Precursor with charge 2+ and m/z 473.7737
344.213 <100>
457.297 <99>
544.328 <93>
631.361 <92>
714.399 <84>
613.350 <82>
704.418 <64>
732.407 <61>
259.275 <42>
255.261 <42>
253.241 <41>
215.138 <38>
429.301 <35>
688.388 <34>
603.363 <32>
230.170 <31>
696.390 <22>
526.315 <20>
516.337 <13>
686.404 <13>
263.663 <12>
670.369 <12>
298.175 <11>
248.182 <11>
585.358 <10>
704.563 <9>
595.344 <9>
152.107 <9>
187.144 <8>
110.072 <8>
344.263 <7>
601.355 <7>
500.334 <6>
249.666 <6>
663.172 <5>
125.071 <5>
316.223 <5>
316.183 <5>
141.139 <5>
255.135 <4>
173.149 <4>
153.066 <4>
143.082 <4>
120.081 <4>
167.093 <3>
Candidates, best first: {"(tmt)-NSLSTVP": "long shot, 35%", "(tmt)-NSSLTVP": "long shot, 20%", "(tmt)-NSSITVP": "long shot, 20%"}
Measured neutral mass: 945.533 Da
Assignments (first sequence):
mz,ion
215.138,y2+
316.183,y3+
344.213,b1+
544.328,b3+
631.361,b4+
732.407,b5+
298.175,y3-H2O+
526.315,b3-H2O+
613.350,b4-H2O+
714.399,b5-H2O+
316.223,a1+
516.337,a3+
603.363,a4+
230.170,whole tag

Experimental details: The sample under study is from Mus musculus. The peptides come from proteins digested with trypsin. Note that the instrument was Orbitrap Exploris 480.